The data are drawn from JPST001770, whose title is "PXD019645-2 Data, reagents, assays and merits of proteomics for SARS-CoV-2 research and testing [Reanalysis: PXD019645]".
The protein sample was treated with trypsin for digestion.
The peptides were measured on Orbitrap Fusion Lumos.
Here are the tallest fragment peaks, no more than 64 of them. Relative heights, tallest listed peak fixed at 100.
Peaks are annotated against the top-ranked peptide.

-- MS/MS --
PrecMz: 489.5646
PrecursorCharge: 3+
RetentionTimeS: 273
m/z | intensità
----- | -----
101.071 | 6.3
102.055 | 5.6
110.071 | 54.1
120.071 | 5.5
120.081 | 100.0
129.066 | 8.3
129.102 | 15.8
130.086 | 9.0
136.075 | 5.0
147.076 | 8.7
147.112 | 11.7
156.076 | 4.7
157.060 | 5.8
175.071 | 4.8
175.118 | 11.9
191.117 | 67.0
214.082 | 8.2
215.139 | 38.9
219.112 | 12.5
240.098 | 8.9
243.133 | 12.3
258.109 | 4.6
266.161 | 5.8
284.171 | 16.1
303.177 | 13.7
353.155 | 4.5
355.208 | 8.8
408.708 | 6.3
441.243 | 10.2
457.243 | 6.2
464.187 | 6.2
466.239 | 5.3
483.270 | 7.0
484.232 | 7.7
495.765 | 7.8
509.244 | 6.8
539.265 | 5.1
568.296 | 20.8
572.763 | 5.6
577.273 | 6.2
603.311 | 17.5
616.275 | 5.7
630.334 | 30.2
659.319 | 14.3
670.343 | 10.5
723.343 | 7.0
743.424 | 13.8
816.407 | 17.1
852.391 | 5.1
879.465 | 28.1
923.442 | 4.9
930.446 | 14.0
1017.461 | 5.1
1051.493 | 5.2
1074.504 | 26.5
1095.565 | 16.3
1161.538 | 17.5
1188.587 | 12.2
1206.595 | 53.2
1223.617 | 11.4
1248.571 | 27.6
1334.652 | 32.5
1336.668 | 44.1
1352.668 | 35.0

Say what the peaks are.
  120.081 immonium F
  191.117 a2
  110.071 immonium H
  1248.571 y11
  1074.504 y9
  568.296 y4
  1161.538 y10
  816.407 y6
  930.446 y7
  303.177 y2
  219.112 b2
  175.118 y1
  147.076 internal-SS-CO
  509.244 y8^2+
  408.708 y6^2+
  101.071 immonium Q
  157.060 internal-SS-H2O
  616.275 y11-NH3^2+
  572.763 y10-NH3^2+
  175.071 internal-SS

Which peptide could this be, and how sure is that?
AFSSGSNFTQHQR
Reliability: near certain

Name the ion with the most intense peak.
For m/z 120.081, the assignment is immonium F: the immonium ion of phenylalanine.

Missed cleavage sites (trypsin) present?
No site was missed.

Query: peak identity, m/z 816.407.
m/z 816.407 is due to y6, that is, the last 6 residues (FTQHQR), charge 1+.